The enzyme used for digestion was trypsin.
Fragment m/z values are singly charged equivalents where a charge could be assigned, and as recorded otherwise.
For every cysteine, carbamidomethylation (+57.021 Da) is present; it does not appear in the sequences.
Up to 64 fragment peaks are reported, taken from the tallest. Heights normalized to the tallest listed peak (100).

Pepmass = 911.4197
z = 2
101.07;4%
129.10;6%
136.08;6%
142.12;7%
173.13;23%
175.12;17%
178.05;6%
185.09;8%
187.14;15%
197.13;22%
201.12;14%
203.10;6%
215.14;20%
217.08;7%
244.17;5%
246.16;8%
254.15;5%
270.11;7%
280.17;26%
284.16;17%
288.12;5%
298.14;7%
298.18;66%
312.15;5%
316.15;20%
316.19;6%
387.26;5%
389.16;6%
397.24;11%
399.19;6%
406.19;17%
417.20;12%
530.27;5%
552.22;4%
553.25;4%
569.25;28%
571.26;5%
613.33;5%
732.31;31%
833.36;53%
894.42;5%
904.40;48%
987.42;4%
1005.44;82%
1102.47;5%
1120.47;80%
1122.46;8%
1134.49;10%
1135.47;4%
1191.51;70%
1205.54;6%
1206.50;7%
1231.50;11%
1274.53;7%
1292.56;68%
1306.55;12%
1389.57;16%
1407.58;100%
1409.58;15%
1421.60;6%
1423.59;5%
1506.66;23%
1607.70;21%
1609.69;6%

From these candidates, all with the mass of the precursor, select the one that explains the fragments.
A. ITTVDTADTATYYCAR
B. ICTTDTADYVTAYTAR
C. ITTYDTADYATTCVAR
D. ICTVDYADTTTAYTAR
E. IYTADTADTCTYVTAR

Answer A: ITTVDTADTATYYCAR.

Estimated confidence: 99%
Explained peaks: 136.08 Y immonium, 173.13 internal TV-CO, 175.12 y1, 185.09 internal TT-H2O, 187.14 a2, 197.13 b2-H2O, 201.12 internal TV, 203.10 internal TT, 215.14 b2, 217.08 internal DT, 246.16 y2, 270.11 internal DTA-H2O, 288.12 internal DTA, 298.14 internal TVD-H2O, 298.18 b3-H2O, 316.15 internal TVD, 316.19 b3, 389.16 y3-NH3, 397.24 b4-H2O, 406.19 y3, 417.20 internal TTVD, 552.22 y4-NH3, 569.25 y4, 732.31 y5, 833.36 y6, 904.40 y7, 1005.44 y8, 1102.47 y9-H2O, 1120.47 y9, 1191.51 y10, 1292.56 y11, 1389.57 y12-H2O, 1407.58 y12, 1506.66 y13, 1607.70 y14